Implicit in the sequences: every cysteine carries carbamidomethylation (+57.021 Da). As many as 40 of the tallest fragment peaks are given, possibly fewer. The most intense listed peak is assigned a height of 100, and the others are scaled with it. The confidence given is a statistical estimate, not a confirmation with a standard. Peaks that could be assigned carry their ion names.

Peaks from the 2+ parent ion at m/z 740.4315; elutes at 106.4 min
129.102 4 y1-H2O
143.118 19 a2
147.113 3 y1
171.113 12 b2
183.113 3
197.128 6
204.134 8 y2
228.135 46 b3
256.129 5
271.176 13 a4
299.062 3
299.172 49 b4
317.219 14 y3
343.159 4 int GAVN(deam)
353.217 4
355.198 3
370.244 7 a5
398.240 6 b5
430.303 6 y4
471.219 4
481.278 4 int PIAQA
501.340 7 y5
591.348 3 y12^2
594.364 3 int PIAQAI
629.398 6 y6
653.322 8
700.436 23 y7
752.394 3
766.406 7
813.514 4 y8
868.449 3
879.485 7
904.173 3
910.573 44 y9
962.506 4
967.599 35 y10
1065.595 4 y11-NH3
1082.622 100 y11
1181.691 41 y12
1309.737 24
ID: AVGAVN(deam)GPIAQAILGK, very strong
Modifications: deamidation on N6
Chemical formula: C66H114N18O20
Cleavages seen: 14 of 15
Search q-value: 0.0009
Neutral mass: 1478.848 Da
Order not fixed by the main ion series: A1-V2

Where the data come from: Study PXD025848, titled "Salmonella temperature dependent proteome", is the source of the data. Species: Salmonella enterica subsp. enterica serovar Typhimurium str. 14028S. Conditions of this sample: strain: 14028s (NCTC 12023); genotype: wild type; material: whole cell lysate; treatment: growth temperature 20 °C; medium: LB medium. Protease used: trypsin. Spectra were acquired on Q Exactive.